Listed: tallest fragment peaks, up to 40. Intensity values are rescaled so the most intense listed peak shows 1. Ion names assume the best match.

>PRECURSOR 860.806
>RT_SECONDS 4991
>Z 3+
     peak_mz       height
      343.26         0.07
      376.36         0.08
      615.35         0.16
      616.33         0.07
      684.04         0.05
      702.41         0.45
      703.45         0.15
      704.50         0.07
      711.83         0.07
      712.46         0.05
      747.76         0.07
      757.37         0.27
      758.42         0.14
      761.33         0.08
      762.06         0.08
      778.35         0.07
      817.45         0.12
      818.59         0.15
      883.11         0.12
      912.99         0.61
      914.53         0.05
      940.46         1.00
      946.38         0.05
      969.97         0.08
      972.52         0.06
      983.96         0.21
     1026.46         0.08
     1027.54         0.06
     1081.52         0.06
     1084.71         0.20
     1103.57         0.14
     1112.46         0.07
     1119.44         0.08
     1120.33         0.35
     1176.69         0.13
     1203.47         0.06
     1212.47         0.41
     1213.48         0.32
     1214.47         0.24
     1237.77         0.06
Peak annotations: 376.36 = y1; 615.35 = y4; 702.41 = y5; 817.45 = y6; 1081.52 = y8; 1237.77 = y10; 778.35 = y13++; 912.99 = y16++; 969.97 = y17++; 1119.44 = y21++; 343.26 = b1; 757.37 = b6; 1026.46 = b9; 940.46 = b17++; 983.96 = b18++; 1103.57 = b21++; 616.33 = y4 isotope; 703.45 = y5 isotope; 758.42 = b6 isotope; 1027.54 = b9 isotope
First choice: [+229.1629]-LAGGNDVGIFVAGVLEDSPAAK[+229.1629] plus a sodium ion in place of a proton (+21.982 Da), site not determined
P(correct): 0.90
Runners-up: nothing close
Organism: Homo sapiens
Precursor neutral mass: 2579.396 Da

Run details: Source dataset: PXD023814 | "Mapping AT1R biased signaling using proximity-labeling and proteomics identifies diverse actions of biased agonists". organism=Homo sapiens. Sample details: material: cells (streptavidin-enriched proximity-labeled proteins); genotype: doxycycline-inducible AT1R-APEX overexpression; extract: biotin-streptavidin enrichment; method: TMT multiplexed labeling, Orbitrap. The protease here was trypsin. Fragmentation: CID. Low-resolution MS/MS; allow 0.5 m/z on fragment masses.